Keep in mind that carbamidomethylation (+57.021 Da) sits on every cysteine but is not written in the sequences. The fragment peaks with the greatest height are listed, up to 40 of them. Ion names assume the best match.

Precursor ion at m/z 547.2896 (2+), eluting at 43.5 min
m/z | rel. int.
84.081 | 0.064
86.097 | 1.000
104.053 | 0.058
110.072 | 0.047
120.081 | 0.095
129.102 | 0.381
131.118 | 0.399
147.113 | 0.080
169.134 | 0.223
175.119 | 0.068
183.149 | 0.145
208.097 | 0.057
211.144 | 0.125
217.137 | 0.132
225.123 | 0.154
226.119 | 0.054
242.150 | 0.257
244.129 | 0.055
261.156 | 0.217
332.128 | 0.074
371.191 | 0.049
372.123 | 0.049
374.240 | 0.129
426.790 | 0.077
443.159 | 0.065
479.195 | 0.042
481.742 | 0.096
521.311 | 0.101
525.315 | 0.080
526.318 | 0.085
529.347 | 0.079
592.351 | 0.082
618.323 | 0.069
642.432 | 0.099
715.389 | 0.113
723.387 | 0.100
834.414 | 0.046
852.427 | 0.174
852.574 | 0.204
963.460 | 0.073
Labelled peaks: 86.097 (Imm-L/I) | 129.102 (y1-H2O) | 242.150 (b2) | 261.156 (y2) | 852.427 (y7) | 225.123 (b2-NH3) | 374.240 (y3) | 521.311 (y4) | 723.387 (y6) | 481.742 (y8-H2O^2) | 120.081 (Imm-F) | 592.351 (y5) | 147.113 (y1) | 332.128 (int(EMA)) | 963.460 (y8-NH3) | 84.081 (Imm-K-NH3) | 104.053 (Imm-M) | 244.129 (y2-NH3) | 371.191 (b3) | 834.414 (y7-H2O) | 479.195 (int(EMAF))
Proposed sequence: LQEMAFLNK
Estimated probability: 0.99
Modified residues: none
Protein match: DNA gyrase subunit B (gyrB, Q0RUP2)
Protein's organism: Frankia alni
Stretches of unproven order: L1-Q2

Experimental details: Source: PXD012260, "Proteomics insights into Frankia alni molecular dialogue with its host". The sample derives from Frankia alni ACN14a. Recorded for this sample: strain: ACN14a. For digestion, trypsin was used. Instrument: Q Exactive.